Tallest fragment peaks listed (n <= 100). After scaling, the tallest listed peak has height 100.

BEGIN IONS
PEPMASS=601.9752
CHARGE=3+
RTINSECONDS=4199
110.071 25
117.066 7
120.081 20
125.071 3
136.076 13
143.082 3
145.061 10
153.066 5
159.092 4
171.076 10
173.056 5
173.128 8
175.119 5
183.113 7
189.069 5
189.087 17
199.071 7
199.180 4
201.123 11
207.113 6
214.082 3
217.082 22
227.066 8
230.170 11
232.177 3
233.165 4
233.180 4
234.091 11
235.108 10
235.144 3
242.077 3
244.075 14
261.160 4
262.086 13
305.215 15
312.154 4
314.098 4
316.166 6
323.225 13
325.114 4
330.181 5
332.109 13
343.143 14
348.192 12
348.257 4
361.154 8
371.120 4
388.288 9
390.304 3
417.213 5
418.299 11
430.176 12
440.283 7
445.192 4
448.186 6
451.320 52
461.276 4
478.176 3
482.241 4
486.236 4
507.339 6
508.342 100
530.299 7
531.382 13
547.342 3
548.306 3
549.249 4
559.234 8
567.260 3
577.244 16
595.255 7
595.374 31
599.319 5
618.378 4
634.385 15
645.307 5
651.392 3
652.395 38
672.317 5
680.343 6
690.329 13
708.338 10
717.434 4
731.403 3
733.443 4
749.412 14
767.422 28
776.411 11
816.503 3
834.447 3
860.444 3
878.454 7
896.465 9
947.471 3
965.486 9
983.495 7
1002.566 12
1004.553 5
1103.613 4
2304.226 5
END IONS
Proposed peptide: C[+57.0215]TVSFLLSEDGSGK[+304.2071]
P(correct): 0.99
Could also be: nothing close
Modifications: carbamidomethylation on C1 and a TMTpro tag on K14
Chemical formula: C71[13C]7H127N17[15N]2O27S
Precursor mass error: -0.4 ppm
Intensity explained: 67%
Backbone bonds with an ion: 12 of 13
Source protein: Hexokinase-1 (Hk1, P05708)
Protein positions: 886-899
Protein's organism: Rattus norvegicus
Measured neutral mass: 1802.904 Da
Ions assigned:
117.066 int. GS-CO
120.081 F immonium
145.061 int. GS
173.056 int. DG
173.128 int. TV-CO
183.113 int. TV-H2O
189.087 int. SE-CO
199.071 int. SE-H2O
201.123 int. TV
207.113 int. SF-CO
217.082 int. SE
233.165 int. FL-CO
234.091 a2
235.108 int. SF
244.075 b2-H2O
261.160 int. FL
262.086 b2
305.215 tag ion
314.098 int. SED-H2O
330.181 int. SFL-H2O
332.109 int. SED
343.143 b3-H2O
348.192 int. SFL
361.154 b3
430.176 b4-H2O
445.192 int. LSED
448.186 b4
451.320 y1
461.276 int. SFLL
508.342 y2
567.260 a5
577.244 b5-H2O
595.255 b5
595.374 y3
634.385 y4-H2O
652.395 y4
680.343 a6
690.329 b6-H2O
708.338 b6
749.412 y5-H2O
767.422 y5
878.454 y6-H2O
896.465 y6
965.486 y7-H2O
983.495 y7

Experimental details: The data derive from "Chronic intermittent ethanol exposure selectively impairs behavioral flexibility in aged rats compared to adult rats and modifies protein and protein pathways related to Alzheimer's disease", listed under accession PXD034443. The biological source of the sample is Rattus norvegicus. Sample details: material: hippocampus; time: young adult (8 weeks old at start); tmt mix: ethanol gavage and water gavage rats; fraction: 20. Proteolysis: trypsin. Acquisition was done on Q Exactive HF.